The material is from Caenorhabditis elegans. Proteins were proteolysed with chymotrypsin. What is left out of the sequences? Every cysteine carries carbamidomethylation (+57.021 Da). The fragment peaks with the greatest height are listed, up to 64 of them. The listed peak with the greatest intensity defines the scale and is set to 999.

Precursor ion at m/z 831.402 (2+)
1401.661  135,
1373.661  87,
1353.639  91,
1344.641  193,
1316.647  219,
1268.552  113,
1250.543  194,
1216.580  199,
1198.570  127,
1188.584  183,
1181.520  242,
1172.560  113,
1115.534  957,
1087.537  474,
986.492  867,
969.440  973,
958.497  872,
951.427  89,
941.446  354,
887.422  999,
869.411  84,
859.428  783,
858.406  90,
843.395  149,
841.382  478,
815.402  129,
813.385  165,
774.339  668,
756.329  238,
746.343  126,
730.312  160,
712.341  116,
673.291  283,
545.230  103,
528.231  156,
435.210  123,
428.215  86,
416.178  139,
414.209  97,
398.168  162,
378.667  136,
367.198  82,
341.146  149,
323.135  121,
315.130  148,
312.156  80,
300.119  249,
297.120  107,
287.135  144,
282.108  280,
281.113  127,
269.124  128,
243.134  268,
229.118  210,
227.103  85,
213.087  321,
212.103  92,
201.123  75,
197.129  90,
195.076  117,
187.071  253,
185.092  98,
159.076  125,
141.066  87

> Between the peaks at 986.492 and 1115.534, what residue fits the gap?
A residue mass of 129.043, that of glutamate (E), matches the observed gap of 129.042.

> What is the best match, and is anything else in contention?
DRDTGQTIVETQGEL
Reliability: secure

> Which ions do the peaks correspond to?
887.422: b8, 1115.534: b10, 958.497: a9, 986.492: b9, 859.428: a8, 774.339: b7, 1087.537: a10, 673.291: b6, 243.134: y2-H2O, 756.329: b7-H2O, 1316.647: a12, 1216.580: b11, 1344.641: b12, 1188.584: a11, 315.130: internal QGE, 287.135: internal TGQ, 416.178: internal ETQG, 378.667: b7-H2O++, 1401.661: b13, 269.124: internal TGQ-H2O, 1198.570: b11-H2O, 746.343: a7, 435.210: b8-H2O++, 297.120: internal QGE-H2O, 545.230: b5, 1373.661: a13, 428.215: y4-H2O, 869.411: b8-H2O

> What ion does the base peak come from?
m/z 887.422: b8, the first 8 residues (DRDTGQTI), charge 1+.